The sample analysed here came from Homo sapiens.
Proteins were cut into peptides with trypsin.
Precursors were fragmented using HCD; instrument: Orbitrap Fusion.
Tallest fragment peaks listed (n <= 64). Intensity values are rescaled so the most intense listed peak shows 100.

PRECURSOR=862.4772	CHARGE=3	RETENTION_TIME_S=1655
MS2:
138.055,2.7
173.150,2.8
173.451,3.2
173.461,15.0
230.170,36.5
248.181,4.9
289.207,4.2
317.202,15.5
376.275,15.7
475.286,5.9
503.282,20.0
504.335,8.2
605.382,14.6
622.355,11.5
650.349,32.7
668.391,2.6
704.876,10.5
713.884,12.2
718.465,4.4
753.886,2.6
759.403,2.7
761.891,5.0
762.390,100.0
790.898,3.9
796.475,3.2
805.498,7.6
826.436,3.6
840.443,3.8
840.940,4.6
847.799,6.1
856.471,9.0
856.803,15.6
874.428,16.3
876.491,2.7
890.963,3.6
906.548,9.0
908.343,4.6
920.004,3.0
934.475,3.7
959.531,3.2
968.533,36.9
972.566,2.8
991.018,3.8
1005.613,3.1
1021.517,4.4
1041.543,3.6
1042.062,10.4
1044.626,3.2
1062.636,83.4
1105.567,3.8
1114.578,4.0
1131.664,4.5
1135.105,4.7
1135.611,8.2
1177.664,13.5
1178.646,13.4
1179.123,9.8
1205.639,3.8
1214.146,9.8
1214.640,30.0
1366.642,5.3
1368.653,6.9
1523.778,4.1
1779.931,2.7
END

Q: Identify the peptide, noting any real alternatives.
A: [TMT6plex]-SWFPSC[Carbamidomethyl]GK[TMT6plex]N[Deamidated]GVTSLTQK[TMT6plex], high

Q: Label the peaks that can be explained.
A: 376.275 (y1), 504.335 (y2), 605.382 (y3), 718.465 (y4), 805.498 (y5), 906.548 (y6), 1005.613 (y7), 1062.636 (y8), 1177.664 (y9), 796.475 (y11^2), 876.491 (y12^2), 920.004 (y13^2), 968.533 (y14^2), 1042.062 (y15^2), 1135.105 (y16^2), 317.202 (b1), 503.282 (b2), 650.349 (b3), 704.876 (b8^2), 1523.778 (b9), 762.390 (b9^2), 790.898 (b10^2), 840.443 (b11^2), 890.963 (b12^2), 934.475 (b13^2), 991.018 (b14^2), 1041.543 (b15^2), 1105.567 (b16^2), 1044.626 (y8-H2O), 959.531 (y14-H2O^2), 289.207 (a1), 475.286 (a2), 622.355 (a3), 856.471 (precursor-H2O^3), 856.803 (precursor-NH3^3), 759.403 (internal PSC[Carbamidomethyl]GK[TMT6plex]), 874.428 (internal PSC[Carbamidomethyl]GK[TMT6plex]N[Deamidated]), 230.170 (whole tag), 840.940 (b11^2 iso1), 1135.611 (y16^2 iso1)

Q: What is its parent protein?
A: Isoform 7 of Outer dense fiber protein 2 (ODF2, Q5BJF6-7), residues 54 to 70.

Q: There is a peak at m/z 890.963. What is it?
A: Assignment for m/z 890.963: b12^2, i.e. the first 12 residues (SWFPSCGKNGVT), charge 2+.